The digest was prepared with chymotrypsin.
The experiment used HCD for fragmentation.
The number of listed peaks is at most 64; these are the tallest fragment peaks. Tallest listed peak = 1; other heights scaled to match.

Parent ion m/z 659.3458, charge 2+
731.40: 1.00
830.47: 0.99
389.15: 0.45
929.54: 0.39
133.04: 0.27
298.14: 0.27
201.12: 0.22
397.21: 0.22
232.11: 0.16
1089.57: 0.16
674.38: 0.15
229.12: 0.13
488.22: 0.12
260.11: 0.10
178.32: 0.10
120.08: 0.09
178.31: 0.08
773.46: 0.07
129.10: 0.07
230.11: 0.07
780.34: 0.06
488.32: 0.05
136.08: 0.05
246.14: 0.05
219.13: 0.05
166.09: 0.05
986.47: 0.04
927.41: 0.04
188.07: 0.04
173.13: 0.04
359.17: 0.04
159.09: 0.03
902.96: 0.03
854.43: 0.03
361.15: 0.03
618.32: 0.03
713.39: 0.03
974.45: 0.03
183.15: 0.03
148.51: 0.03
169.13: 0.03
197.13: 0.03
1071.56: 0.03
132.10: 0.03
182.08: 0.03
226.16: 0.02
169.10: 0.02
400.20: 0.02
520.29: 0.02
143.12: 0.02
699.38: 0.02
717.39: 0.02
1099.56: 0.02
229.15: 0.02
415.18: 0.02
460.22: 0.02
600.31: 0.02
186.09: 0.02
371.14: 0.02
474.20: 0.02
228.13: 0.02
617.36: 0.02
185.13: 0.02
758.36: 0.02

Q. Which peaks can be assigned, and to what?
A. 132.10 y(1), 133.04 C(cam) immonium, 201.12 a(2), 219.13 y(2), 229.12 b(2), 232.11 internal C[Carbamidomethyl]V-CO, 260.11 internal C[Carbamidomethyl]V, 359.17 internal C[Carbamidomethyl]VV, 361.15 a(3), 371.14 b(3)-H2O, 389.15 b(3), 400.20 internal GGER, 460.22 a(4), 488.22 b(4), 488.32 y(4), 617.36 y(5), 674.38 y(6), 713.39 y(7)-H2O, 731.40 y(7), 830.47 y(8), 929.54 y(9), 986.47 b(9), 1071.56 y(10)-H2O, 1089.57 y(10), 1099.56 b(10)

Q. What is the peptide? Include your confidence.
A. {"DLC[Carbamidomethyl]VVGGERLSL": "99%"}

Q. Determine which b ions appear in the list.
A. b2, b3, b4, b9 and b10.

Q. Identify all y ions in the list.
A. y1, y2, y4, y5, y6, y7, y8, y9 and y10.

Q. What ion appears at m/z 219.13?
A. Peak at m/z 219.13, assigned y(2): the last 2 residues (SL), charge 1+.

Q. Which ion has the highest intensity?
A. The ion y(7) gives the peak at m/z 731.40; it corresponds to the last 7 residues (GGERLSL), charge 1+.